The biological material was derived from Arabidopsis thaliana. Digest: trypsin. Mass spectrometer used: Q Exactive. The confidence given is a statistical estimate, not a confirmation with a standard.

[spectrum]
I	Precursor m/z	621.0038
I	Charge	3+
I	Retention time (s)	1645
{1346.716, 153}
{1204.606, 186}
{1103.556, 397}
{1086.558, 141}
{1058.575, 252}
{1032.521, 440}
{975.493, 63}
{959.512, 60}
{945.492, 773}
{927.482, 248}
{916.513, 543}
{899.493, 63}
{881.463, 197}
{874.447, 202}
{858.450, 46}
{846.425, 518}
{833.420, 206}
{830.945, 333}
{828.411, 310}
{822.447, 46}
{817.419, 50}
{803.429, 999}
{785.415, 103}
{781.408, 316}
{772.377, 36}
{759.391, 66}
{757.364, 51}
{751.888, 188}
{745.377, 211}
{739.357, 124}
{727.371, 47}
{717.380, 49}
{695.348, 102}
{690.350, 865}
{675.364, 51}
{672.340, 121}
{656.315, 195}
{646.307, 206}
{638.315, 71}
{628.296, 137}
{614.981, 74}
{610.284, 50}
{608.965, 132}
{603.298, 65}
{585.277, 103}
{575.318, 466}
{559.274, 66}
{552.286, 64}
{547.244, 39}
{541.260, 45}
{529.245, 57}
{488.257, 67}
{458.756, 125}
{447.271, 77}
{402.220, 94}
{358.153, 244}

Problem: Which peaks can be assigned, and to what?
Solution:
575.318  y6
690.350  y7
803.429  y8
402.220  y8^2+
916.513  y9
458.756  y9^2+
781.408  y15^2+
830.945  y16^2+
881.463  y17^2+
745.377  b7
846.425  b8
945.492  b9
1058.575  b10
672.340  y7-H2O
785.415  y8-H2O
899.493  y9-NH3
727.371  b7-H2O
828.411  b8-H2O
927.482  b9-H2O
717.380  a7

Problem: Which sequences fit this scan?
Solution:
1. VTVSKDDTVILDGAGDKK (99%)

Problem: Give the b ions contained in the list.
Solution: b7, b8, b9 and b10.